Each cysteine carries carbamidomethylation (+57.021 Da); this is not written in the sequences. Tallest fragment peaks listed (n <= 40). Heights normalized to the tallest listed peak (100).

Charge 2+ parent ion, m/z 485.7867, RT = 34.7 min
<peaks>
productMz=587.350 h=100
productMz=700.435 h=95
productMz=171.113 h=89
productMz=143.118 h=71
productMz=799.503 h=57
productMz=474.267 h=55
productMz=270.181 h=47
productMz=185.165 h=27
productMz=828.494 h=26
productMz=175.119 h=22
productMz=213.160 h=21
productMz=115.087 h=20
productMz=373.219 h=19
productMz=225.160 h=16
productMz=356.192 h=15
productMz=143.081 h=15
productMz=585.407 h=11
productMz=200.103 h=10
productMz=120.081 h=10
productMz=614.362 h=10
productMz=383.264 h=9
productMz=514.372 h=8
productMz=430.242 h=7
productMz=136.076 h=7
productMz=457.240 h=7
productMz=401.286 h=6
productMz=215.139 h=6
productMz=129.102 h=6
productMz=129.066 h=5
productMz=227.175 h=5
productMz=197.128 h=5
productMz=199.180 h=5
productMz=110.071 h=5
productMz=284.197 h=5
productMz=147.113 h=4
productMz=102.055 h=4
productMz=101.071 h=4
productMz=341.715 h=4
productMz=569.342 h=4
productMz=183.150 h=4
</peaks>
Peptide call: AAGADALIIR
ID confidence: secure, 99%
Not ruled out: nothing close
Modifications: none | Calculated mass: 969.5607 Da | Precursor error: -1.9 ppm | Share of listed intensity explained: 26% | Cleavages seen: 7 of 9 | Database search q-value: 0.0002 | Taxon: Mycobacterium tuberculosis | Residues whose order the peaks leave open: none
Annotated peaks:
  115.087 a2
  143.081 b2
  175.119 y1
  200.103 b3
  341.715 y6-18^2
  401.286 y3
  514.372 y4
  585.407 y5
  700.435 y6
  828.494 y8
Likely co-fragmented peptide: AVVLITPTR/2 at m/z 485.31, with b2 171.113, b3 270.181, y3 373.219, b4 383.264, y4 474.267, y5 587.350, y7 799.503

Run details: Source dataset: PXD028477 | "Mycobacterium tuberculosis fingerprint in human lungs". Species listed for the study: Homo sapiens and Mycobacterium tuberculosis H37Rv. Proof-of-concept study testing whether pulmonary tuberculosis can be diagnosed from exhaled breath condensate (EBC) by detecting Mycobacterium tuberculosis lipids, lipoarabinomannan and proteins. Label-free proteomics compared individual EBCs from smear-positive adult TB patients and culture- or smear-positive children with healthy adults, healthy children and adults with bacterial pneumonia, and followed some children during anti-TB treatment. The sample: material: exhaled breath condensate; extract: total protein, trypsin digest. Protein digestion was performed with trypsin. Acquisition was done on Q Exactive HF-X.